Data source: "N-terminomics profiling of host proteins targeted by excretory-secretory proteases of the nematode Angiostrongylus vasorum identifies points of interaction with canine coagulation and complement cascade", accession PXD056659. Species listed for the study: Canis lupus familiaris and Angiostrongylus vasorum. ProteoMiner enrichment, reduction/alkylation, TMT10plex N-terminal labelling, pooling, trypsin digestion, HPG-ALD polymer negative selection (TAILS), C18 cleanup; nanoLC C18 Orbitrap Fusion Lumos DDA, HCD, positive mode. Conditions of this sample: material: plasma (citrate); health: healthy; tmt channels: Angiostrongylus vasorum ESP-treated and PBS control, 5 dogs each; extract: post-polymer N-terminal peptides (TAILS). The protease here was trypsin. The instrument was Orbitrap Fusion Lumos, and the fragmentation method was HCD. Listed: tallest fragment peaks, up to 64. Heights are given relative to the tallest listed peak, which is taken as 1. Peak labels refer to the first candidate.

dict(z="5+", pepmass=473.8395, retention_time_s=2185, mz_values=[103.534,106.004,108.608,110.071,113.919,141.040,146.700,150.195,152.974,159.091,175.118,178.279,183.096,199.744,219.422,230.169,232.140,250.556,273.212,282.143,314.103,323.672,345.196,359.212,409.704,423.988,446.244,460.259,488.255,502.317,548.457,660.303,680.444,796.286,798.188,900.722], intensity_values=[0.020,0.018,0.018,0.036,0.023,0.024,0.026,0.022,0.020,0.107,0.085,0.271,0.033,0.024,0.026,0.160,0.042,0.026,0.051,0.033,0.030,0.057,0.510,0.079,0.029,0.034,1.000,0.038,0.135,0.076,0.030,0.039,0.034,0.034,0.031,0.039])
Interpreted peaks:
* 175.118 = y1 +R
* 232.140 = y2 +G
* 282.143 = y5++ +HGH
* 409.704 = y8++ +GPT
* 359.212 = b1 +(+229.16)-E
* 488.255 = b2 +E
* 460.259 = a2
* 110.071 = H immonium
* 159.091 = W immonium
* 230.169 = intact tag
Top hit: (+229.16)-EEWDSGK(+229.16)EQGPTHGHGR
P(correct): 90%
Theoretical neutral mass: 2364.1613 Da
Explained intensity: 23%
Bonds covered: 6 of 16
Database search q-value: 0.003
Peptide ends: one end was not made by the enzyme